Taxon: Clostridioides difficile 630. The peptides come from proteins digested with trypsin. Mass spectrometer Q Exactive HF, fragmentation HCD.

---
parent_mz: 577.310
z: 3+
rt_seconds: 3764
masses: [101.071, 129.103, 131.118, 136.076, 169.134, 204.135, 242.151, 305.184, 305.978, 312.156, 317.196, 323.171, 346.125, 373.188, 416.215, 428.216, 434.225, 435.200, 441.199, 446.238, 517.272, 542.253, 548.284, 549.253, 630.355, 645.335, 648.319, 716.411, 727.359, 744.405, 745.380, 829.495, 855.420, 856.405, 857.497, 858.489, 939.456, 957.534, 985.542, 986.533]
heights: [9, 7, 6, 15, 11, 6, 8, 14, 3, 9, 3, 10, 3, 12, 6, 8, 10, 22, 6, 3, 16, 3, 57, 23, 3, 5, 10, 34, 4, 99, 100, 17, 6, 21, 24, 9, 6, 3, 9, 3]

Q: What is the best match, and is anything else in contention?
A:
1) RYDLPVIQPVDETGK (prob. 99%)

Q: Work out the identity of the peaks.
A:
101.071	imm(Q)
129.103	y1-H2O
136.076	imm(Y)
204.135	y2
242.151	IQ internal
305.184	y3
312.156	PVD internal
323.171	b5 2+
346.125	DET internal
373.188	y7 2+
416.215	y4-H2O
428.216	y8-H2O 2+
434.225	y4
435.200	b3
441.199	PVDE internal
548.284	b4
549.253	y5
645.335	b5
648.319	y6
716.411	a6
727.359	y7-H2O
744.405	b6
745.380	y7
829.495	a7
855.420	y8-H2O
856.405	y8-NH3
857.497	b7
985.542	b8
986.533	y9

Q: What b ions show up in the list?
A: b3, b4, b5, b6, b7 and b8.